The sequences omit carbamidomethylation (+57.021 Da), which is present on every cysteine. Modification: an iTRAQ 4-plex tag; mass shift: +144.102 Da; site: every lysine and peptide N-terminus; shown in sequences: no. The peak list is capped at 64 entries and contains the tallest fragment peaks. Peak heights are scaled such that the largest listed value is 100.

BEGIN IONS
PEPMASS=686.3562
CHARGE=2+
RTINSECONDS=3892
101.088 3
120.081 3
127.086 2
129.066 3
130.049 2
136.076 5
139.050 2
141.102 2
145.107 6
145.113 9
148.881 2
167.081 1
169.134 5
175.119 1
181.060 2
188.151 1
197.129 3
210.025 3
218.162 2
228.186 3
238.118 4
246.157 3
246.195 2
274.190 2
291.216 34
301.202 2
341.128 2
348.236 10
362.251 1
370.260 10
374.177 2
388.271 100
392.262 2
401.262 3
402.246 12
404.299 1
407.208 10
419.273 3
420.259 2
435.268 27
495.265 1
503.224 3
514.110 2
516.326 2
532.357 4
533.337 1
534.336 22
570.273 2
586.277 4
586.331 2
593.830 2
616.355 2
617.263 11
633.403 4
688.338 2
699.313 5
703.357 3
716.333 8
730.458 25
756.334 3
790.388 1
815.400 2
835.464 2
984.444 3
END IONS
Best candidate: FDYEGLDPK (confidence 0.99)
Mods: only the fixed ones | Calculated monoisotopic mass: 1370.6962 Da | Precursor mass error: +1.2 ppm | Source protein: Phosphoglucomutase-like protein 5 (PGM5, Q15124) | Location: 433-441 | Measured neutral mass: 1370.698 Da
Ions assigned:
388.27 → y_2
291.22 → y_1
407.21 → b_2
370.26 → y_2-H2O
136.08 → Imm-Y
699.31 → b_4
756.33 → b_5
120.08 → Imm-F
984.44 → b_7
274.19 → y_1-NH3
570.27 → b_3

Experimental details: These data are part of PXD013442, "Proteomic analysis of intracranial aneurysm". The origin of the sample is Homo sapiens. Recorded for this sample: material: brain vessel tissue; groups in itraq mix: control and three intracranial aneurysm subgroups (pooled). Protease used: trypsin. Setup: LTQ Orbitrap, HCD.